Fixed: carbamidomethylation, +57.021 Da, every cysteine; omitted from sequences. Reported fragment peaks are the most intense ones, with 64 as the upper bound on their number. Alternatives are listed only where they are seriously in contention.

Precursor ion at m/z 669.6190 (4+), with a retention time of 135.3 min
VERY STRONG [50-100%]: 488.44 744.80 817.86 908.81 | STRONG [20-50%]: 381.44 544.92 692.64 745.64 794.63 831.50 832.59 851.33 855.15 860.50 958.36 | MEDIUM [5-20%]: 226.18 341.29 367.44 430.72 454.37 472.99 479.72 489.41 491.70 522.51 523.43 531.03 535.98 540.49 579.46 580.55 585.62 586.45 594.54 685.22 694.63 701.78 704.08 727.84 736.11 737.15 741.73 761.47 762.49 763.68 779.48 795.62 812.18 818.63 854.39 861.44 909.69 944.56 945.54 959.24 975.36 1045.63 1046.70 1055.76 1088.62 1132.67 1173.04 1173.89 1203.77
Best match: PQDLIGHVDLVTIAASTLSHFELAK
Match probability: 0.99
Competing matches: none
Mods: none | Chemical formula: C121H195N31O37 | Monoisotopic mass: 2674.4330 Da | Intensity explained: 71% | Backbone bonds with an ion: 17 of 24 | Residues the ladder does not order: P1-Q2, G6-H7, S19-E22, L23-K25
Fragment ions:
226.18	b2
341.29	b3
381.44	b7^2
430.72	b8^2
454.37	b4
472.99	y8^2
488.44	b9^2
523.43	y9^2
544.92	b10^2
594.54	b11^2
692.64	b13-H2O^2
694.63	y13^2
701.78	b13^2
704.08	y20^3
737.15	b14^2
741.73	y21^3
744.80	y14^2
761.47	b7
762.49	b7 M+1
763.68	b15-H2O^2
779.48	y22^3
794.63	y15^2
817.86	y23^3
831.50	y7
832.59	y7 M+1
851.33	y16^2
860.50	b8
861.44	b8 M+1
908.81	y17^2
944.56	y8
945.54	y8 M+1
958.36	y18^2
1045.63	y9
1046.70	y9 M+1
1088.62	b10
1132.67	y10
1173.04	b22^2
1203.77	y11

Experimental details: Experimental condition: organism: Bdellovibrio bacteriovorus; material: cells; extract: sucrose gradient top fraction (soluble cytosolic proteins); method: LTQ Orbitrap Velos, CID, 120 min stepped gradient. Enzyme: trypsin. Fragmentation was done with CID. Fragment tolerance: 0.5 m/z.